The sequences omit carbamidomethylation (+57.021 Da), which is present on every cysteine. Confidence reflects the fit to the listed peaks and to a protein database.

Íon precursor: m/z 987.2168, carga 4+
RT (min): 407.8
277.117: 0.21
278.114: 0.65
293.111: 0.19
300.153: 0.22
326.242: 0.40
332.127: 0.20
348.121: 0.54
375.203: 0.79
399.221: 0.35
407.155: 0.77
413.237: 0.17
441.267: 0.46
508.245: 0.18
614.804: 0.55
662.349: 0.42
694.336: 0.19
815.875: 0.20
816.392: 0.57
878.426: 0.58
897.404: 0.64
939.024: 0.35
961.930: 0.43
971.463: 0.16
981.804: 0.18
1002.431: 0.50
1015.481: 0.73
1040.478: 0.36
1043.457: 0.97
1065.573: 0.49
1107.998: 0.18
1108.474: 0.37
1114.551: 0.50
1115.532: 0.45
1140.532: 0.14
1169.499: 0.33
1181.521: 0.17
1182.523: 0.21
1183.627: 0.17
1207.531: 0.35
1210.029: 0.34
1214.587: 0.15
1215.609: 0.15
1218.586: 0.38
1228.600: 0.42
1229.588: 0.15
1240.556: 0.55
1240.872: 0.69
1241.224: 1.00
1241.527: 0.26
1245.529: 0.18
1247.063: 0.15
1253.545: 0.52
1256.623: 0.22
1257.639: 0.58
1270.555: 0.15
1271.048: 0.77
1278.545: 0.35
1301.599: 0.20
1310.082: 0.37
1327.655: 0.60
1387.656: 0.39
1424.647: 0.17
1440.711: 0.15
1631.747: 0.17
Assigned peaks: 375.203 y3; 662.349 y6; 878.426 y8; 1015.481 y9; 508.245 y9²⁺; 1114.551 y10; 1387.656 y12; 694.336 y12²⁺; 815.875 y14²⁺; 897.404 y15²⁺; 961.930 y16²⁺; 1043.457 y17²⁺; 1181.521 y19²⁺; 1210.029 y20²⁺; 1253.545 y21²⁺; 1310.082 y22²⁺; 1207.531 y31³⁺; 1240.556 y32³⁺; 326.242 b3; 441.267 b4; 971.463 b9; 1228.600 b11; 614.804 b11²⁺; 1327.655 b12; 277.117 internal FE; 278.114 internal YN; 293.111 internal EY; 399.221 internal LVDA; 407.155 internal EYN
First choice: ILVDATDDQKEVLSGFEYEYNECIVHTDSSLMPK, secure
Mods: only the fixed ones | Share of listed intensity explained: 54% | Bond coverage: 19 of 33 | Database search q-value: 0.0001 | From protein: Amine oxidase domain-containing protein (TRIADDRAFT_55813, B3RVX7) | Residues the ladder does not order: A5-Q9, K10-E11, F16-E17, N21-E22, C23-I24, T27-D28, S29-L31, M32-K34

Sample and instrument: The material is from Trichoplax sp. H2. Recorded for this sample: material: whole animals. The protease here was trypsin. Instrument used: Q Exactive. Fragmentation used: HCD.